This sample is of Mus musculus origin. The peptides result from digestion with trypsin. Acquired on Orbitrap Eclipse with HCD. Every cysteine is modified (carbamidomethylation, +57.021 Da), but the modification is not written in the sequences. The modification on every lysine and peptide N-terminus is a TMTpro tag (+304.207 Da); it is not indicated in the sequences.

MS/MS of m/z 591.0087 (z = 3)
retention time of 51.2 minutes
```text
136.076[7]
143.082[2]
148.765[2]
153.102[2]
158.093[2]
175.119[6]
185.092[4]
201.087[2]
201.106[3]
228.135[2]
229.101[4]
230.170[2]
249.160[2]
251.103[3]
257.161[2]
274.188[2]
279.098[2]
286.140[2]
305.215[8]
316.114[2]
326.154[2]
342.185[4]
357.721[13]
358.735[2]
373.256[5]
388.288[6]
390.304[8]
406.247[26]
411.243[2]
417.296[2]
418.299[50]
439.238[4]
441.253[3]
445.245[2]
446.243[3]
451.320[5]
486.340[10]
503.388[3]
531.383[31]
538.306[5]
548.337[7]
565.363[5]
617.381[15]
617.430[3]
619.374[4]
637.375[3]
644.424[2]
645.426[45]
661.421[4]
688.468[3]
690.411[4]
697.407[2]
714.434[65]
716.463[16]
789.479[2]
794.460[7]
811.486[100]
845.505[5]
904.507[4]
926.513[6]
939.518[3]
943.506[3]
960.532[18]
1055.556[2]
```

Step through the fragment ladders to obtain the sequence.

In neutral form, the 3+ precursor at m/z 591.0087 has a mass of 1770.004 Da.

y series, C-terminal residue first, counted from water plus a proton (19.018):
y1 175.119: +156.101 = R
y2 274.188: +99.069 = V
y3 373.256: +99.068 = V
y4 486.340: +113.084 = L/I
y5 617.381: +131.041 = M
y6 714.434: +97.053 = P
y7 811.486: +97.052 = P
y8 926.513: +115.027 = D
y9 1055.556: +129.043 = E
From the final y ion to the whole peptide (MH+): 715.46 = a gap, not read here

We read the b series from the N-terminus, starting from a proton (1.007):
b1 418.299: +417.292 = L/I with the terminal +304.21
b2 531.383: +113.084 = L/I
b3 645.426: +114.043 = N
b4 716.463: +71.037 = A
b5 845.505: +129.042 = E
b6 960.532: +115.027 = D

So the match is LINAEDPPMIVVR, and its mass works out to 1770.003 Da. The ladders do not distinguish L from I.

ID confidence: 0.99
Peak labels:
175.12 → y1
274.19 → y2
373.26 → y3
486.34 → y4
617.38 → y5
714.43 → y6
357.72 → y6^2
811.49 → y7
406.25 → y7^2
926.51 → y8
1055.56 → y9
418.30 → b1
531.38 → b2
645.43 → b3
716.46 → b4
845.51 → b5
960.53 → b6
158.09 → y1-NH3
257.16 → y2-NH3
697.41 → y6-NH3
794.46 → y7-NH3
943.51 → b6-NH3
390.30 → a1
503.39 → a2
617.43 → a3
688.47 → a4
201.09 → internal-AE
201.11 → internal-PM-CO
228.14 → internal-IN
229.10 → internal-PM
316.11 → internal-AED
326.15 → internal-PPM
342.19 → internal-PMI
439.24 → internal-PPMI
441.25 → internal-PMIV
538.31 → internal-PPMIV
637.38 → internal-PPMIVV
305.22 → cleaved tag